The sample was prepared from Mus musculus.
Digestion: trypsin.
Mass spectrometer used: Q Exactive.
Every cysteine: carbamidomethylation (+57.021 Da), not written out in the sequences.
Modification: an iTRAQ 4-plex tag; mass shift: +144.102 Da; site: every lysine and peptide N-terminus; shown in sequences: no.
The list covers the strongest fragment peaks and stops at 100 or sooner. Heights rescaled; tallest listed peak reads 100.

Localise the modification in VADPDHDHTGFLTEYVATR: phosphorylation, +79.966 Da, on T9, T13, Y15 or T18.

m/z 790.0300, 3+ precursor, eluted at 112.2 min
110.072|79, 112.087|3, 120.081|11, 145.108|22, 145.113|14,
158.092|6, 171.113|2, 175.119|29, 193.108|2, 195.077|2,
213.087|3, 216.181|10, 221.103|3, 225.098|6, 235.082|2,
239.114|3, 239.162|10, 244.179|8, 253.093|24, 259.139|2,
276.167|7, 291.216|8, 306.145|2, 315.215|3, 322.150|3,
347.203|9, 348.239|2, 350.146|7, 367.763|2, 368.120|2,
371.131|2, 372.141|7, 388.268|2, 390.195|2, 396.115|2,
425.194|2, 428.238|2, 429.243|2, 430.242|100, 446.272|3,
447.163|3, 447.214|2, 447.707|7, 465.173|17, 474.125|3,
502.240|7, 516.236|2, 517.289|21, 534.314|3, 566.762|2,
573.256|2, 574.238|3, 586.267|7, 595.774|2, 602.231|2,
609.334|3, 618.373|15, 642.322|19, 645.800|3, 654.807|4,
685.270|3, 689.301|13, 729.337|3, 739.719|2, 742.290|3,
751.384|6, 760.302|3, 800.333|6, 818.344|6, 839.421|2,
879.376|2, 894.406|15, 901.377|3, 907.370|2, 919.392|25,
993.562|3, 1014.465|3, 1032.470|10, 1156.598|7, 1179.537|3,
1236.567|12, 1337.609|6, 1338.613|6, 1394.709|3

Evidence: y5 at 689.301 and y6 at 818.344. Fits Y15. Does not fit T13. The observation of y2 at 276.167, y3 at 347.203 and y4 at 446.272 is consistent with Y15 and inconsistent with T18. Looking at y5 at 689.301, y7 at 919.392 and y10 at 1236.567, the match is with Y15, not with T9. Site = Y15; peptide = VADPDHDHTGFLTEY(ph)VATR.

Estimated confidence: very high, 99%
Fragment matches: y1 (175.119); y2 (276.167); y3 (347.203); y4 (446.272); y5 (689.301); y6 (818.344); y7 (919.392); y8 (1032.470); y9 (1179.537); y10 (1236.567); y11 (1337.609); b1 (244.179); b2 (315.215); b3 (430.242); b5 (642.322); b6^2+ (390.195); b7 (894.406); b7^2+ (447.707); b8^2+ (516.236); b9^2+ (566.762); y1-NH3 (158.092); y2-NH3 (259.139); y4-NH3 (429.243); y6-H2O (800.333); y7-H2O (901.377); y8-H2O (1014.465); b10-H2O^2+ (586.267); a1 (216.181); internal VA (171.113); internal DP (213.087); internal HT-H2O (221.103); internal DH-CO (225.098); internal HT (239.114); internal DH (253.093); internal TGF (306.145); internal PDH (350.146); internal DHD (368.120); internal DPDH (465.173); internal TEY(ph) (474.125); internal PDHDH (602.231); immonium H (110.072); immonium R-NH3 (112.087); immonium F (120.081); cleaved tag (145.108); y11 iso1 (1338.613)